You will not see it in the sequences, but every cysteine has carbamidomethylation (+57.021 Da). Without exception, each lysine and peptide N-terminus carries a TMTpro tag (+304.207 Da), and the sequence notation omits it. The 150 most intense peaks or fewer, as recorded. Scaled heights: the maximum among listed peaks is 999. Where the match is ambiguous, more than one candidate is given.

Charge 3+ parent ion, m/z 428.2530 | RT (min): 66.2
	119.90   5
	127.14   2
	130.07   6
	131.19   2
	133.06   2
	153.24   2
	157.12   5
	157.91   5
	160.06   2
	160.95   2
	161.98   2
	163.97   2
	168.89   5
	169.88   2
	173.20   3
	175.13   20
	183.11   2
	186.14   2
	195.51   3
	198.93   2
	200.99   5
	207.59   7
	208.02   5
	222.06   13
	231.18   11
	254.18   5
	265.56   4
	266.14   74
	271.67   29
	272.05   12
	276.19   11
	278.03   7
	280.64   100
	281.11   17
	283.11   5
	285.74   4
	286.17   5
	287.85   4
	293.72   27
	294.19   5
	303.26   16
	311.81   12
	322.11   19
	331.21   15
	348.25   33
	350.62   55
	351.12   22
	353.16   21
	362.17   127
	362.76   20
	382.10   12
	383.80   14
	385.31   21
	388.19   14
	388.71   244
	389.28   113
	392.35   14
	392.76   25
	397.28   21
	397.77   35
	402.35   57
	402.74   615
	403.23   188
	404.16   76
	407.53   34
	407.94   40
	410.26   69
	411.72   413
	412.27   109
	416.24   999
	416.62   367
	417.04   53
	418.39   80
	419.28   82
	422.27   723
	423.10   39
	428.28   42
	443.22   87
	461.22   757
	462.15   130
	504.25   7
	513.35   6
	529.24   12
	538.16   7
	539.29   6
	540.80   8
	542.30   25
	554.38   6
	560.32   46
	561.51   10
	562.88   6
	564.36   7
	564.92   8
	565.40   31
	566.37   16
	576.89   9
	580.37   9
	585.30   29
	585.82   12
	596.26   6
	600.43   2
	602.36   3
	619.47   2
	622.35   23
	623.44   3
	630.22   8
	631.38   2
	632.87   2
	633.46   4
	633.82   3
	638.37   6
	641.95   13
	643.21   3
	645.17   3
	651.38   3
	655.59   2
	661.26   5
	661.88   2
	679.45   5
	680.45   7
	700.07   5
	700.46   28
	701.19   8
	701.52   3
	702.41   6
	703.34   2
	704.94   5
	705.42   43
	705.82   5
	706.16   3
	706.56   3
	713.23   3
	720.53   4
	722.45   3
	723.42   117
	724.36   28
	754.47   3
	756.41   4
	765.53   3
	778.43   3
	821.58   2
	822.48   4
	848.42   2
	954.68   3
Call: IFGTVGTQR (99%)
Mods: only the fixed ones
Formula: C51[13C]7H96N14[15N]2O16
Error: +0.5 ppm
Matched intensity: 50%
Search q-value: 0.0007
From protein: Penicillin amidase (KY5_7669c, A0A291QME1)
Position in protein: 525-533
Peak assignments:
| m/z | ion |
|---|---|
| 271.67 | y5-H2O^2+ |
| 280.64 | y5^2+ |
| 353.16 | b4-H2O^2+ |
| 362.17 | b4^2+ |
| 402.74 | b5-H2O^2+ |
| 411.72 | b5^2+ |
| 418.39 | b1 |
| 422.27 | parent-H2O^3+ |
| 443.22 | y4-H2O |
| 461.22 | y4 |
| 462.15 | y4 isotope |
| 542.30 | y5-H2O |
| 560.32 | y5 |
| 561.51 | y5 isotope |
| 565.40 | b2 |
| 566.37 | b2 isotope |
| 622.35 | b3 |
| 623.44 | b3 isotope |
| 705.42 | b4-H2O |
| 723.42 | b4 |
| 724.36 | b4 isotope |

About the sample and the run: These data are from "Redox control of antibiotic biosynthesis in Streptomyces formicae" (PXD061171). Material from Streptomyces formicae was analysed. Digestion protease: trypsin. The mass spectrometer used was Orbitrap Eclipse, with CID as the fragmentation method. Fragments were measured at unit resolution, so match them within 0.5 m/z.